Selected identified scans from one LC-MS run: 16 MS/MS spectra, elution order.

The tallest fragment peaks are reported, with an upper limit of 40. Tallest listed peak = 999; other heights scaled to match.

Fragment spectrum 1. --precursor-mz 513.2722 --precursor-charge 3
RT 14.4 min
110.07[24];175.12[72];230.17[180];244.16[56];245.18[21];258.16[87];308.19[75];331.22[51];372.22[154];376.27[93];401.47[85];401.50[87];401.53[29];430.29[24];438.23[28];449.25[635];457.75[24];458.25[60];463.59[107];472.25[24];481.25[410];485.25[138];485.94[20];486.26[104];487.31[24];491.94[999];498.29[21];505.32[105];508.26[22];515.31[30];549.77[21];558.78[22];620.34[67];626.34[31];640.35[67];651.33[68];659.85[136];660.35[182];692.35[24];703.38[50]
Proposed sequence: (tmt)-REQQM(ox)DEK(tmt) (90%)
Fragment matches:
376.27 → y1
505.32 → y2
620.34 → y3
515.31 → b2
258.16 → b2 2+
487.31 → y2-H2O
703.38 → y4-CH4SO
498.29 → b2-NH3
626.34 → b3-NH3
491.94 → precursor-CH4SO 3+
230.17 → intact tag

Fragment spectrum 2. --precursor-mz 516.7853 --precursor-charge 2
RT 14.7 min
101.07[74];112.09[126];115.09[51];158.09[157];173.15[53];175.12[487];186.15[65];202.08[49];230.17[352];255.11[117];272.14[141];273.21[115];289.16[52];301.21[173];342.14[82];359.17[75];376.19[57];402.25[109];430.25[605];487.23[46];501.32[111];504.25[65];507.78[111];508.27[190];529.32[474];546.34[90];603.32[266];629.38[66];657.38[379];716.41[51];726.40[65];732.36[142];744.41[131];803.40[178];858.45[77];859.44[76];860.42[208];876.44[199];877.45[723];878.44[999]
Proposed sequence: (tmt)-AEVQSNR (99%)
Fragment matches:
175.12 → y1
289.16 → y2
376.19 → y3
504.25 → y4
603.32 → y5
732.36 → y6
301.21 → b1
430.25 → b2
529.32 → b3
657.38 → b4
744.41 → b5
858.45 → b6
158.09 → y1-NH3
272.14 → y2-NH3
359.17 → y3-NH3
487.23 → y4-NH3
726.40 → b5-H2O
273.21 → a1
402.25 → a2
501.32 → a3
629.38 → a4
716.41 → a5
507.78 → precursor-H2O 2+
508.27 → precursor-NH3 2+
202.08 → internal-SN
101.07 → imm. Q
112.09 → imm. R-NH3
230.17 → intact tag

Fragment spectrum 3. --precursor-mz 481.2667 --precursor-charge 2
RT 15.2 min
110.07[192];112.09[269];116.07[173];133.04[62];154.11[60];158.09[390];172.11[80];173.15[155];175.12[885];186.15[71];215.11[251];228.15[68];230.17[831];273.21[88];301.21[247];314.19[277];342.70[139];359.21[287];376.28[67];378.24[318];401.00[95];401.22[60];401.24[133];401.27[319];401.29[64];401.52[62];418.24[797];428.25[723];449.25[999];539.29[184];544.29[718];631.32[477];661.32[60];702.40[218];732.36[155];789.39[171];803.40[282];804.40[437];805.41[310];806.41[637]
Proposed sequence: (tmt)-AQDSVGR (90%)
Fragment matches:
175.12 → y1
418.24 → y4
661.32 → y6
301.21 → b1
544.29 → b3
631.32 → b4
158.09 → y1-NH3
215.11 → y2-NH3
401.22 → y4-NH3
273.21 → a1
401.27 → a2
112.09 → imm. R-NH3
230.17 → intact tag

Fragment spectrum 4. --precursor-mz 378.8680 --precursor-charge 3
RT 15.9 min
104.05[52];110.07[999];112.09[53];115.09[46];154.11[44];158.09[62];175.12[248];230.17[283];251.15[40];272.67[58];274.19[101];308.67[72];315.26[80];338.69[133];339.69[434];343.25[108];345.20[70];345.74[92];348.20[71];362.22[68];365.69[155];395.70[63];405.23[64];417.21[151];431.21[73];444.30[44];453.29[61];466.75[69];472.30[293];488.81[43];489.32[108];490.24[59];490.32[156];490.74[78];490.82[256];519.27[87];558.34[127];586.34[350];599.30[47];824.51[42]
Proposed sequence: (tmt)-DRDNMVR (99%)
Fragment matches:
175.12 → y1
274.19 → y2
405.23 → y3
519.27 → y4
395.70 → y6 2+
345.20 → b1
251.15 → b2 2+
308.67 → b3 2+
365.69 → b4 2+
431.21 → b5 2+
158.09 → y1-NH3
599.30 → b3-NH3
104.05 → imm. M
112.09 → imm. R-NH3
230.17 → intact tag

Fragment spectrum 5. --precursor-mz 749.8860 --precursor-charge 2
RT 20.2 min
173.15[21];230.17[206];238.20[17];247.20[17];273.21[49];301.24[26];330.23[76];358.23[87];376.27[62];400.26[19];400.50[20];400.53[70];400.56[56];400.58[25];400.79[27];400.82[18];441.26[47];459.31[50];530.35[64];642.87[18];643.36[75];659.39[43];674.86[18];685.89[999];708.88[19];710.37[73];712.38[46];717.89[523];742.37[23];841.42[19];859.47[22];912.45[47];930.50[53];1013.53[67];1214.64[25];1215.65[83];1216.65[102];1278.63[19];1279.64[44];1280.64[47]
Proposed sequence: (tmt)-QM(ox)AAEEAM(ox)K(tmt) (90%)
Fragment matches:
376.27 → y1
358.23 → b1
459.31 → y2-CH4SO
530.35 → y3-CH4SO
659.39 → y4-CH4SO
859.47 → y6-CH4SO
441.26 → b2-CH4SO
712.38 → b5-CH4SO
841.42 → b6-CH4SO
330.23 → a1
717.89 → precursor-CH4SO 2+
230.17 → intact tag

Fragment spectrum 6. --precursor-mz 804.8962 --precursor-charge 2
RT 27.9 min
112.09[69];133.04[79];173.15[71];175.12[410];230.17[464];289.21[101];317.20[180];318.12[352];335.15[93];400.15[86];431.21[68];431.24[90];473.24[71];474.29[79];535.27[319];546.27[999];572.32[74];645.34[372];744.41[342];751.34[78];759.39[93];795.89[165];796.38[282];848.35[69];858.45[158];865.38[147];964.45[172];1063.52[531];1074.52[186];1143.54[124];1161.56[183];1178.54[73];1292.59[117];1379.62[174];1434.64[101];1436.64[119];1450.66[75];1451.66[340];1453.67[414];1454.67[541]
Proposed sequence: (tmt)-SNDVVNSESIC(cam)R (99%)
Fragment matches:
175.12 → y1
335.15 → y2
535.27 → y4
751.34 → y6
865.38 → y7
964.45 → y8
1063.52 → y9
1178.54 → y10
1292.59 → y11
317.20 → b1
431.24 → b2
546.27 → b3
645.34 → b4
744.41 → b5
858.45 → b6
1074.52 → b8
1161.56 → b9
318.12 → y2-NH3
431.21 → y3-NH3
848.35 → y7-NH3
1143.54 → b9-H2O
289.21 → a1
795.89 → precursor-H2O 2+
796.38 → precursor-NH3 2+
112.09 → imm. R-NH3
133.04 → imm. C(cam)
230.17 → intact tag

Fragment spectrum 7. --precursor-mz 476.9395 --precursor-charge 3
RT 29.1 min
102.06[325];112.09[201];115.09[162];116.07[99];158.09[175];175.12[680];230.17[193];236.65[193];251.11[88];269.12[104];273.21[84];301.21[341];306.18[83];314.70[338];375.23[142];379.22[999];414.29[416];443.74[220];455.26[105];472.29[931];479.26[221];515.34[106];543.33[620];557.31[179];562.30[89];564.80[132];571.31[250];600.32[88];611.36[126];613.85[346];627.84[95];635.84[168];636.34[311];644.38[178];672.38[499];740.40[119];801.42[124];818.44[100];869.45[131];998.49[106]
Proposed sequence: (tmt)-ALEEERPSLR (99%)
Fragment matches:
175.12 → y1
375.23 → y3
472.29 → y4
236.65 → y4 2+
314.70 → y5 2+
379.22 → y6 2+
443.74 → y7 2+
564.80 → y9 2+
301.21 → b1
414.29 → b2
543.33 → b3
672.38 → b4
801.42 → b5
479.26 → b6 2+
571.31 → b8 2+
627.84 → b9 2+
158.09 → y1-NH3
455.26 → y4-NH3
611.36 → y5-NH3
306.18 → y5-NH3 2+
740.40 → y6-NH3
869.45 → y7-NH3
998.49 → y8-NH3
562.30 → b8-H2O 2+
273.21 → a1
515.34 → a3
644.38 → a4
102.06 → imm. E
112.09 → imm. R-NH3
230.17 → intact tag

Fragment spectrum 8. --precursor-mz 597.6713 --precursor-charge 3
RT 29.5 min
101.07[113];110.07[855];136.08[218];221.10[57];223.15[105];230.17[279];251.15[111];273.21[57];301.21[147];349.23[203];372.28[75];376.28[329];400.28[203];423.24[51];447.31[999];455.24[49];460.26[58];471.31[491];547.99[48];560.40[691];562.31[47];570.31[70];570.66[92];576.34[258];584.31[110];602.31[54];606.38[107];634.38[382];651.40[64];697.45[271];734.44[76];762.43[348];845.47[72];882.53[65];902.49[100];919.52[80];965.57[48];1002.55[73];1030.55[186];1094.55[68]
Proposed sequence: (tmt)-AVAYQM(ox)GQHLAK(tmt) (99%)
Fragment matches:
376.28 → y1
447.31 → y2
560.40 → y3
697.45 → y4
349.23 → y4 2+
882.53 → y6
301.21 → b1
400.28 → b2
471.31 → b3
634.38 → b4
762.43 → b5
1094.55 → b8
965.57 → y7-CH4SO
845.47 → b6-CH4SO
902.49 → b7-CH4SO
1030.55 → b8-CH4SO
273.21 → a1
372.28 → a2
606.38 → a4
734.44 → a5
576.34 → precursor-CH4SO 3+
223.15 → internal-HL-CO
251.15 → internal-HL
101.07 → imm. Q
110.07 → imm. H
136.08 → imm. Y
230.17 → intact tag

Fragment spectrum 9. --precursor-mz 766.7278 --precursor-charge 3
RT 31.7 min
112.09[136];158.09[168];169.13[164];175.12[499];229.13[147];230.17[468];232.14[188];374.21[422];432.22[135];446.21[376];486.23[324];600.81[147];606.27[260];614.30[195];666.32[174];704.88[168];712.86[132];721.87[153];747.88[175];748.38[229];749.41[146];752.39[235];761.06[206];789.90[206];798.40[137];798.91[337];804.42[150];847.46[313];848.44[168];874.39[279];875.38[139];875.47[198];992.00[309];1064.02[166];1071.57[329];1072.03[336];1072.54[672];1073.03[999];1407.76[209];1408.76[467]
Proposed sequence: (tmt)-SC(cam)EERPPAAPVATVTEGAAR (90%)
Fragment matches:
175.12 → y1
374.21 → y4
804.42 → y8
1071.57 → y11
1407.76 → y15
606.27 → b3
446.21 → b5 2+
614.30 → b9 2+
747.88 → b12 2+
798.40 → b13 2+
158.09 → y1-NH3
229.13 → y2-NH3
486.23 → y5-NH3
874.39 → b5-NH3
761.06 → precursor-NH3 3+
112.09 → imm. R-NH3
230.17 → intact tag
748.38 → b12 2+ M+1

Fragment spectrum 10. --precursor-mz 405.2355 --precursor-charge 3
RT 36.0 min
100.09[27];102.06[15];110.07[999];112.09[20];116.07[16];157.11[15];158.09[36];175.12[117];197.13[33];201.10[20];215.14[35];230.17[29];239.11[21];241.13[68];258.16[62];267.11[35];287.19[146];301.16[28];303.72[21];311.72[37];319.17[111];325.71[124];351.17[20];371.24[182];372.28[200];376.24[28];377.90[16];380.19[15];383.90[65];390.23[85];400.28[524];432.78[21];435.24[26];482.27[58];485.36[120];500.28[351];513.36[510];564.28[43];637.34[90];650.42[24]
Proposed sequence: (tmt)-GLLHEIM(ox)R (99%)
Fragment matches:
175.12 → y1
435.24 → y3
564.28 → y4
351.17 → y5 2+
287.19 → b1
400.28 → b2
513.36 → b3
650.42 → b4
325.71 → b4 2+
390.23 → b5 2+
157.11 → y1-H2O
158.09 → y1-NH3
258.16 → y2-CH4SO
371.24 → y3-CH4SO
500.28 → y4-CH4SO
637.34 → y5-CH4SO
319.17 → y5-CH4SO 2+
372.28 → a2
485.36 → a3
383.90 → precursor-CH4SO 3+
239.11 → internal-HE-CO
267.11 → internal-HE
380.19 → internal-LHE
102.06 → imm. E
110.07 → imm. H
112.09 → imm. R-NH3
230.17 → intact tag

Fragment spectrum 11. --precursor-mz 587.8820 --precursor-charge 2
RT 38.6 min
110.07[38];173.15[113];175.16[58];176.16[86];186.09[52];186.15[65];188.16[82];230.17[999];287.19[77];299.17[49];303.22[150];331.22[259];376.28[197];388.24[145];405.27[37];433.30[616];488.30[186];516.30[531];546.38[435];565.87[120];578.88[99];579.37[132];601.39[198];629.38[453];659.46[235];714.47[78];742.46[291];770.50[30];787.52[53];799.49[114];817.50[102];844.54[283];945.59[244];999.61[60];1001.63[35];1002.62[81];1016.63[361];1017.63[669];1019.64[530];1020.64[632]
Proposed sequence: (tmt)-TGQLLGK(tmt) (99%)
Fragment matches:
376.28 → y1
433.30 → y2
546.38 → y3
659.46 → y4
787.52 → y5
844.54 → y6
331.22 → b1
388.24 → b2
516.30 → b3
629.38 → b4
742.46 → b5
799.49 → b6
770.50 → y5-NH3
303.22 → a1
488.30 → a3
601.39 → a4
714.47 → a5
578.88 → precursor-H2O 2+
579.37 → precursor-NH3 2+
186.09 → internal-GQ
299.17 → internal-GQL
230.17 → intact tag

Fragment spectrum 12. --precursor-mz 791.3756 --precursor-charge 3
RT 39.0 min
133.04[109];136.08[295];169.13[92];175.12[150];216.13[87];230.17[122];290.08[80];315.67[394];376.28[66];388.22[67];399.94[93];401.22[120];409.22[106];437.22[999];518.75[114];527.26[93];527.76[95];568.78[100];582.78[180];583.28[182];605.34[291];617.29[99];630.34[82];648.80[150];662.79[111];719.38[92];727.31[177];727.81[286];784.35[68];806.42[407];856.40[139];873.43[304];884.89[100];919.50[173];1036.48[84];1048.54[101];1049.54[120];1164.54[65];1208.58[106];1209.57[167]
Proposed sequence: (tmt)-REDAGDYQC(cam)EISNPVSFR (99%)
Fragment matches:
175.12 → y1
409.22 → y3
605.34 → y5
719.38 → y6
806.42 → y7
919.50 → y8
1048.54 → y9
1208.58 → y10
630.34 → b3
315.67 → b3 2+
873.43 → b6
437.22 → b6 2+
1036.48 → b7
518.75 → b7 2+
1164.54 → b8
582.78 → b8 2+
662.79 → b9 2+
727.31 → b10 2+
856.40 → b6-NH3
290.08 → internal-C(cam)E
133.04 → imm. C(cam)
136.08 → imm. Y
230.17 → intact tag
583.28 → b8 2+ M+1
727.81 → b10 2+ M+1
1049.54 → y9 M+1

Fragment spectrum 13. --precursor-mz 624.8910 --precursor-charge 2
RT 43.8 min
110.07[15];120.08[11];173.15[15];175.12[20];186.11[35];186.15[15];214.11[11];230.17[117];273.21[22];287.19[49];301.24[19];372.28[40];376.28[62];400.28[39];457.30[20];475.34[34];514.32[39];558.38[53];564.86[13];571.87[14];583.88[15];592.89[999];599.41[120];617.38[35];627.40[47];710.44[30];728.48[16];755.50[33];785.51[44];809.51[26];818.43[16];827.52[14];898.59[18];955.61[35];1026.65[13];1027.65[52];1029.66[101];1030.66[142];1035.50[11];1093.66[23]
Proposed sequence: (tmt)-GLGGIM(ox)VK(tmt) (90%)
Fragment matches:
376.28 → y1
475.34 → y2
287.19 → b1
400.28 → b2
457.30 → b3
514.32 → b4
627.40 → b5
558.38 → y3-CH4SO
728.48 → y5-CH4SO
785.51 → y6-CH4SO
898.59 → y7-CH4SO
710.44 → b6-CH4SO
809.51 → b7-CH4SO
372.28 → a2
599.41 → a5
592.89 → precursor-CH4SO 2+
230.17 → intact tag

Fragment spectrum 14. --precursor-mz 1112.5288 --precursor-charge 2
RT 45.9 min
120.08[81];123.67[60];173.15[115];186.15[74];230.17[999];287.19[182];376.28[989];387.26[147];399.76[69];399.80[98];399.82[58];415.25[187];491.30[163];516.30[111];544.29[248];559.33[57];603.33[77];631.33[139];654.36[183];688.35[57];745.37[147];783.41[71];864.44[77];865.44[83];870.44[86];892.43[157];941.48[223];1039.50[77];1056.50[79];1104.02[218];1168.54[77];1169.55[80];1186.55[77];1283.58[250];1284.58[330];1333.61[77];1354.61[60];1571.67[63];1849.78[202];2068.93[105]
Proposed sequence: (tmt)-GQESGGFFEDASEYDK(tmt) (99%)
Fragment matches:
376.28 → y1
491.30 → y2
654.36 → y3
783.41 → y4
870.44 → y5
941.48 → y6
1056.50 → y7
287.19 → b1
415.25 → b2
544.29 → b3
631.33 → b4
688.35 → b5
745.37 → b6
892.43 → b7
1039.50 → b8
1168.54 → b9
1283.58 → b10
1354.61 → b11
387.26 → a2
516.30 → a3
603.33 → a4
864.44 → a7
120.08 → imm. F
230.17 → intact tag
865.44 → a7 M+1
1169.55 → b9 M+1
1284.58 → b10 M+1

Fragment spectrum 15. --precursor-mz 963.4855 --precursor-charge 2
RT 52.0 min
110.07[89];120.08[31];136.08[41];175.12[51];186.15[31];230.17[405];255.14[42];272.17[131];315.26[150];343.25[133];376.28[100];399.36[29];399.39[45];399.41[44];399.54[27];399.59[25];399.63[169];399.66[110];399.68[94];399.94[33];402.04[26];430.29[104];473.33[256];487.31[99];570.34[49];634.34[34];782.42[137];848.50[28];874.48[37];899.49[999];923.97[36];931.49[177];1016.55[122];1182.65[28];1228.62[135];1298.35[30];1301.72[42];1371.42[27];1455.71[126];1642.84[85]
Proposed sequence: (tmt)-LSGM(ox)PDLSLSFM(ox)NPR (90%)
Fragment matches:
175.12 → y1
272.17 → y2
343.25 → b1
430.29 → b2
487.31 → b3
634.34 → b4
255.14 → y2-NH3
1016.55 → y9-CH4SO
1228.62 → y11-CH4SO
570.34 → b4-CH4SO
782.42 → b6-CH4SO
1182.65 → b10-CH4SO
315.26 → a1
931.49 → precursor-CH4SO 2+
120.08 → imm. F
230.17 → intact tag

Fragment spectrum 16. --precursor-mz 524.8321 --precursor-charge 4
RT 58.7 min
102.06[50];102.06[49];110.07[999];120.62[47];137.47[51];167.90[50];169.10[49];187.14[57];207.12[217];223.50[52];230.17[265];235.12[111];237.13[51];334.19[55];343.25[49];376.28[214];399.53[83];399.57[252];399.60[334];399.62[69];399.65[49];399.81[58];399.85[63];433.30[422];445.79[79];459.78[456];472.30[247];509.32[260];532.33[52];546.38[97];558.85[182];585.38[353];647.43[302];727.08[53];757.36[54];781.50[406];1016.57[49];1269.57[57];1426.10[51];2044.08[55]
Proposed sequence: (tmt)-IEIPVHVVPHVTIGK(tmt) (99%)
Fragment matches:
376.28 → y1
433.30 → y2
546.38 → y3
647.43 → y4
343.25 → b1
472.30 → b2
585.38 → b3
781.50 → b5
459.78 → b6 2+
509.32 → b7 2+
558.85 → b8 2+
207.12 → internal-PH-CO
235.12 → internal-PH
237.13 → internal-VH
334.19 → internal-PVH
102.06 → imm. E
110.07 → imm. H
230.17 → intact tag

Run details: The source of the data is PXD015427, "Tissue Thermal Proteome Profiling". The origin of the sample is Rattus norvegicus. Heated tissue or blood lysates processed with modified SP3, trypsin digestion, TMT10 labelling; shotgun LC-MS/MS on Q Exactive and Orbitrap Fusion Lumos. The sample was digested using trypsin. Fragmentation by HCD.